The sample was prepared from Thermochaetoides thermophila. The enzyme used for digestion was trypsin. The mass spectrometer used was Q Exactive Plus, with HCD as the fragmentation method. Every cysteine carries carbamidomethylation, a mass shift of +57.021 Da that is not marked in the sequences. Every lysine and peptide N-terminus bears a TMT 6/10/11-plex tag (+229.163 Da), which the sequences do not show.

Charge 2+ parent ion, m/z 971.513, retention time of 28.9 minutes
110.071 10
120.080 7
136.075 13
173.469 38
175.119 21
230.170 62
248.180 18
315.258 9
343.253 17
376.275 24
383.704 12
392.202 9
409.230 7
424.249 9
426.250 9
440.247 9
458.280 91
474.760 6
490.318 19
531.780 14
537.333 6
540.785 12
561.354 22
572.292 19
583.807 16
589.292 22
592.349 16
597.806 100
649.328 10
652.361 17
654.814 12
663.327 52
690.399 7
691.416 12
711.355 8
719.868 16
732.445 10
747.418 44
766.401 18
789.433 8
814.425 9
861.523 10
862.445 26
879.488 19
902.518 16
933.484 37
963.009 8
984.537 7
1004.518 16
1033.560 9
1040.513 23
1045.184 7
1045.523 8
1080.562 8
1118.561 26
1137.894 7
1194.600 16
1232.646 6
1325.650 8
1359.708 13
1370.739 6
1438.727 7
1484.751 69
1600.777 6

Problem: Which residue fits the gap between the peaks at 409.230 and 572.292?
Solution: The distance between the peaks is 163.062, which fits the residue mass of tyrosine (Y), 163.063.

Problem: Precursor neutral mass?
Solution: 1941.011 Da, where the mass equals 2 times (m/z − 1.00728).

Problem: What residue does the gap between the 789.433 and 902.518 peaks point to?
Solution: Gap: 113.085 | Match: leucine or isoleucine (L/I) | Residue mass: 113.084

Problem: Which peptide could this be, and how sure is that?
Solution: LDPSFLPEIEYPHR (very strong)

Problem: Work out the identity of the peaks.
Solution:
175.119	y1
409.230	y3
572.292	y4
814.425	y6
1040.513	y8
1484.751	y12
343.253	b1
458.280	b2
789.433	b5
902.518	b6
1370.739	b10
392.202	y3-NH3
315.258	a1
963.009	p-NH3^2
110.071	Imm-H
120.080	Imm-F
136.075	Imm-Y
230.170	intact tag

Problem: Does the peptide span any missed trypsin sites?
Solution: None were missed.

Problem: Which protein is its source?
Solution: NAD-specific glutamate dehydrogenase (CTHT_0027020, G0S6V6, Chaetomium thermophilum), residues 564 to 577.

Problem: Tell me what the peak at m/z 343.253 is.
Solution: m/z 343.253 represents b1, namely the first residue (L), charge 1+.

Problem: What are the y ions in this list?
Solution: y1, y3, y4, y6, y8 and y12.